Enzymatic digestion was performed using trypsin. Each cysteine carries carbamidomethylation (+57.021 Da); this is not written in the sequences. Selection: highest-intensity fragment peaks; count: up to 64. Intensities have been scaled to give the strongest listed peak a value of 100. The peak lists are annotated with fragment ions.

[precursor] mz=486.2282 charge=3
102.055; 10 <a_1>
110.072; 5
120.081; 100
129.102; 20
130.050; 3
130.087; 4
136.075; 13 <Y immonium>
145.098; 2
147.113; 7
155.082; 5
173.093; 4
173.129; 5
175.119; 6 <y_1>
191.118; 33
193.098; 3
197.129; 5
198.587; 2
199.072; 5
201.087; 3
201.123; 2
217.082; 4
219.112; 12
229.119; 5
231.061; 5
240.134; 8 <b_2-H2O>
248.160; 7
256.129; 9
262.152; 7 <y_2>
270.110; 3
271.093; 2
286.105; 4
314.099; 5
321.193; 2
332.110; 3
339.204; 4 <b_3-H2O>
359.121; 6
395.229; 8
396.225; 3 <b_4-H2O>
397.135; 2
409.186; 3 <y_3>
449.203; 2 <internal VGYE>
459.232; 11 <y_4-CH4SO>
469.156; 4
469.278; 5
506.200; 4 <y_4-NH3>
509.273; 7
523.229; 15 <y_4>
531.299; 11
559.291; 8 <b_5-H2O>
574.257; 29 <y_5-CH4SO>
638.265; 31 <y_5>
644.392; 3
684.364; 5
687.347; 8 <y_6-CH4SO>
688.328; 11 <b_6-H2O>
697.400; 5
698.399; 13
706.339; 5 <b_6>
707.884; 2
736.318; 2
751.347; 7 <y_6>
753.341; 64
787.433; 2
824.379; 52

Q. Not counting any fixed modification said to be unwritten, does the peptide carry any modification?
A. Yes. Modification(s): oxidation on M10.

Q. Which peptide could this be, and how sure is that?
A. EKVGYEIDNM[Oxidation]SR
Confidence in the match: 99%
Probable second peptide in the scan: FADENFTK, charge 2, m/z 486.23; its peaks: y_1 147.113, b_2 219.112, y_2 248.160, y_3 395.229, y_4 509.273, y_6 753.341, y_7 824.379